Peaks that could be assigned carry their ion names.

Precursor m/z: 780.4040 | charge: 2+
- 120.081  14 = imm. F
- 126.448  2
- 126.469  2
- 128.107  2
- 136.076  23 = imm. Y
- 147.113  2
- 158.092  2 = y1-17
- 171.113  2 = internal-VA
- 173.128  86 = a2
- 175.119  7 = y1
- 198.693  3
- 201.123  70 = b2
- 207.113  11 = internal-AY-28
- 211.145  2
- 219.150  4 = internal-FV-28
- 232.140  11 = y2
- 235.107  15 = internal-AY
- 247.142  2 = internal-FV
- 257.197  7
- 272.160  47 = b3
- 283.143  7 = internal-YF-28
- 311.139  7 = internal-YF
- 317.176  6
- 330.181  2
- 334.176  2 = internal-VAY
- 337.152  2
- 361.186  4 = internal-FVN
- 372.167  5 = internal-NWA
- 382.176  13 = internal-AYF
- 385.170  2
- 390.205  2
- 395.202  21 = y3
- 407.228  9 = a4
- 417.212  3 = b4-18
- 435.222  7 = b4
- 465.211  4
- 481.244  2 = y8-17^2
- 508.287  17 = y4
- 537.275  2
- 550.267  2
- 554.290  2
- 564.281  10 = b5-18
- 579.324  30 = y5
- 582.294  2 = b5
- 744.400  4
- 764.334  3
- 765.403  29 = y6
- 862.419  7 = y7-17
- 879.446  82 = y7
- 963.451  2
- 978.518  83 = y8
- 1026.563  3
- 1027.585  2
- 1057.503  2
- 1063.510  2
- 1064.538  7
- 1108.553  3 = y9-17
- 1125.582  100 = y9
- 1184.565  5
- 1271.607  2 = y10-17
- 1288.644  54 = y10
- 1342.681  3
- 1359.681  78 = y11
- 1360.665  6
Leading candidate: TVAYFVNWAIYGR, 0.99
Modifications: none; Elemental formula: C76H106N18O18; Monoisotopic mass: 1558.7932 Da; Matched intensity: 91%

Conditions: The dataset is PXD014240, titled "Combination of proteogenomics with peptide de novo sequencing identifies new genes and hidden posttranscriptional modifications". The sample was sourced from Sordaria macrospora. Sample conditions: strain: R19027 (wild type); genotype: wild type; genome: PRJNA391581; material: mycelium; time: 7 days; medium: BMM liquid medium; method: trypsin digestion, pH 8. Digestion protease: trypsin.